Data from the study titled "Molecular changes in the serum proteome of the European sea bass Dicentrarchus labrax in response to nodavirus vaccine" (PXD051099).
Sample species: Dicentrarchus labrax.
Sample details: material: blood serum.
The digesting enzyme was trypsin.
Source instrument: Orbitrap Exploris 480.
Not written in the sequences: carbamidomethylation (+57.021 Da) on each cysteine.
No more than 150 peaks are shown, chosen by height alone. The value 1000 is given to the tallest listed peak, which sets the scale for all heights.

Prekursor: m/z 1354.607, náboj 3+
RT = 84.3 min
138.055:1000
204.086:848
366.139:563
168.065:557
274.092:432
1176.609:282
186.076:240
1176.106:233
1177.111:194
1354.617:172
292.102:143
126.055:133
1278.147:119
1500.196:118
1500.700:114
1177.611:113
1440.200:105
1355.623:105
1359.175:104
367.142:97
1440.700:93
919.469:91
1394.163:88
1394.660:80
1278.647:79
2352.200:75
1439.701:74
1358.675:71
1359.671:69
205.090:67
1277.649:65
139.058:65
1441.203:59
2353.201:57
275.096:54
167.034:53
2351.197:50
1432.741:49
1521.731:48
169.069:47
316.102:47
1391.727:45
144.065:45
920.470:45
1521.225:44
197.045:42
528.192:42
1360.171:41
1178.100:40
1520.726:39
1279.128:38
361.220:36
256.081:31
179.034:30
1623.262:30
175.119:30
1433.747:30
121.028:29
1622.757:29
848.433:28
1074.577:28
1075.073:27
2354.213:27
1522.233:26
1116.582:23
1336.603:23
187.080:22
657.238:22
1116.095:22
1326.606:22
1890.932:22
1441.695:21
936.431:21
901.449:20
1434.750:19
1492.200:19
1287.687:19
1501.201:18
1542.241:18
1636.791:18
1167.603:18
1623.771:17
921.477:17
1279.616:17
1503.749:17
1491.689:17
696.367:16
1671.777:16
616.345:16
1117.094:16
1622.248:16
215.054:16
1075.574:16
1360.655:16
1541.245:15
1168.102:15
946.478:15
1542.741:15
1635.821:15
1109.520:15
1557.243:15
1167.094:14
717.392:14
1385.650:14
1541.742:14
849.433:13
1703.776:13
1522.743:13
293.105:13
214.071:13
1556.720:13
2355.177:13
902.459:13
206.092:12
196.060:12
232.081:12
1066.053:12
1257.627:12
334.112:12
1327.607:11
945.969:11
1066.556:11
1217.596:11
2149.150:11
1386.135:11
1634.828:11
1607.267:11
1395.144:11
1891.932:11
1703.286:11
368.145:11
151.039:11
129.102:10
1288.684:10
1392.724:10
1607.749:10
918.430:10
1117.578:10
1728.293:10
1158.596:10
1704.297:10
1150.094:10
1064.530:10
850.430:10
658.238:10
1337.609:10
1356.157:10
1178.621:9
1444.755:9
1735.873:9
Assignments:
HexNAc fragment 138.055
HexNAc fragment M+1 139.058
HexNAc fragment 144.065
HexNAc-2H2O 168.065
HexNAc-2H2O M+1 169.069
y1 175.119
HexNAc-H2O 186.076
HexNAc-H2O M+1 187.080
HexNAc 204.086
HexNAc M+1 205.090
HexNAc M+2 206.092
NeuAc-H2O 274.092
NeuAc-H2O M+1 275.096
NeuAc 292.102
NeuAc M+1 293.105
y3 361.220
HexHexNAc 366.139
HexHexNAc M+1 367.142
HexHexNAc M+2 368.145
Hex2HexNAc 528.192
b5 616.345
HexHexNAcNeuAc 657.238
HexHexNAcNeuAc M+1 658.238
b6 717.392
b7 848.433
b7 M+1 849.433
b7 M+2 850.430
b8 919.469
b8 M+1 920.470
b8 M+2 921.477
Y0²⁺ 1074.577
Y0²⁺ M+1 1075.073
Y0²⁺ M+2 1075.574
Y1²⁺ 1176.106
Y1²⁺ M+1 1176.609
Y1²⁺ M+2 1177.111
Y1²⁺ M+3 1177.611
Y2²⁺ 1277.649
Y2²⁺ M+1 1278.147
Y2²⁺ M+2 1278.647
b12 1287.687
b12 M+1 1288.684
Y3²⁺ 1358.675
Y3²⁺ M+1 1359.175
Y3²⁺ M+2 1359.671
Y3²⁺ M+3 1360.171
Y4²⁺ 1439.701
Y4²⁺ M+1 1440.200
Y4²⁺ M+2 1440.700
Y4²⁺ M+3 1441.203
Y5²⁺ 1520.726
Y5²⁺ M+1 1521.225
Y5²⁺ M+2 1521.731
Y5²⁺ M+3 1522.233
Y1 2351.197
Y1 M+1 2352.200
Y1 M+2 2353.201
Y1 M+3 2354.213
Interpretation: KTLSWTMAPSALGVMN[Glycan:HexNAc4Hex5NeuAc1]VSVR [fairly confident]
Mods: an N-glycan of composition HexNAc4Hex5NeuAc1 on N16
Explained intensity: 75%
Cleavages seen: 7 of 19
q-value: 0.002